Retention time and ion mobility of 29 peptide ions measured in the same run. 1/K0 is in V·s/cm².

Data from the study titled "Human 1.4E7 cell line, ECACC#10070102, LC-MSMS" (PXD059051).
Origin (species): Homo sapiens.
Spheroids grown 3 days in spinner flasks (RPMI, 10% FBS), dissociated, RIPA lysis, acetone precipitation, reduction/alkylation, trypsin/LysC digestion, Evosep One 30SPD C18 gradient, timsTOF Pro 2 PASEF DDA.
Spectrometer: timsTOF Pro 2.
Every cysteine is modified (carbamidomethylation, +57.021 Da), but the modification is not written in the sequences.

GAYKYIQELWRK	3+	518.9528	29.5	0.781
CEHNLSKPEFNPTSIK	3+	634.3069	17.9	0.876
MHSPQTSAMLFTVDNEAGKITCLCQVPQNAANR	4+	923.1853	34.4	1.102
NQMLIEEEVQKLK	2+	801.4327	31.4	1.072
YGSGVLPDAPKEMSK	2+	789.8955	18.8	1.037
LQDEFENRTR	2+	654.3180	10.6	0.936
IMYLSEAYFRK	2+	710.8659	30.2	1.002
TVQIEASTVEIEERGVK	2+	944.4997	24.7	1.187
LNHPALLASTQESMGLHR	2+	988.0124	22.6	1.203
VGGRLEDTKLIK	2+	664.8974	13.7	0.954
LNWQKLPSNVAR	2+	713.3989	23.7	1.012
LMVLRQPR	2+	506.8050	15.3	0.866
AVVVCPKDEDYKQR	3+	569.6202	10.1	0.808
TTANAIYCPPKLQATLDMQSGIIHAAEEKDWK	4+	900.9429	35.7	1.083
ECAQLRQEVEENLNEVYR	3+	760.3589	31.0	0.883
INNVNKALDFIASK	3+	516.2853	31.1	0.768
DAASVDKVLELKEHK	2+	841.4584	20.0	1.095
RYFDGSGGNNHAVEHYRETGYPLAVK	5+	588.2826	18.6	0.902
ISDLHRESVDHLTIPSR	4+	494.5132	18.8	0.833
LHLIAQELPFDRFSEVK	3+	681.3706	34.7	0.921
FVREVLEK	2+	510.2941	13.0	0.829
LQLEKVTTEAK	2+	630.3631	14.7	0.969
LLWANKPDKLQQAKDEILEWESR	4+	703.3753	34.9	0.937
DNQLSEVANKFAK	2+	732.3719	26.8	1.049
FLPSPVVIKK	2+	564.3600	23.4	0.913
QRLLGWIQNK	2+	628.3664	26.3	0.927
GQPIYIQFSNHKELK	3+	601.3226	22.6	0.841
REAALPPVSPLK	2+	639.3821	20.9	0.928
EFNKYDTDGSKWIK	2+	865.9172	18.6	1.054